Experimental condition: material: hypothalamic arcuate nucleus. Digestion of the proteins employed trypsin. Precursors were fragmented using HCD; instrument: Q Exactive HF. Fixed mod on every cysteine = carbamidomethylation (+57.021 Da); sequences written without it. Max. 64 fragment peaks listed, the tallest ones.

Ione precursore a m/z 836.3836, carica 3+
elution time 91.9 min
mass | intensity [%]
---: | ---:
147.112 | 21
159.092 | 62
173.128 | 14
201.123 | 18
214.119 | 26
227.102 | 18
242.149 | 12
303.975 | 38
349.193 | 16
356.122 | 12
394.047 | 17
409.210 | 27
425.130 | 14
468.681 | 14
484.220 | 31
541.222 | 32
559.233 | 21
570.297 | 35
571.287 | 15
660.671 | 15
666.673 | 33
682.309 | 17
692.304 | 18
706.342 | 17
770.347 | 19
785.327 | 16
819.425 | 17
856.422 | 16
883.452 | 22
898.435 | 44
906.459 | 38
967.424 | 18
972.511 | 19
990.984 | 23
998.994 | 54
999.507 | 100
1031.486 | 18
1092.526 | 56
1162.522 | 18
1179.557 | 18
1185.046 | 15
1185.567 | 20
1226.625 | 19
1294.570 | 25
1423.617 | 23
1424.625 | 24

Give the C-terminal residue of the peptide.
K (lysine).

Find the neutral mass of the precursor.
2506.129 Da; that is (m/z − 1.00728) times 3.

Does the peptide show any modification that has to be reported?
No modification to report.

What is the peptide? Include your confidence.
QEDSVPEVTVEDSGESLEDLMAK
Match confidence: 99%

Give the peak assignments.
147.11 (y1); 349.19 (y3); 706.34 (y6); 819.43 (y7); 906.46 (y8); 1092.53 (y10); 1179.56 (y11); 1294.57 (y12); 1423.62 (y13); 559.23 (b5); 785.33 (b7); 201.12 (y2-NH3); 1162.52 (y11-NH3); 541.22 (b5-H2O); 967.42 (b9-H2O); 1424.63 (y13 iso1)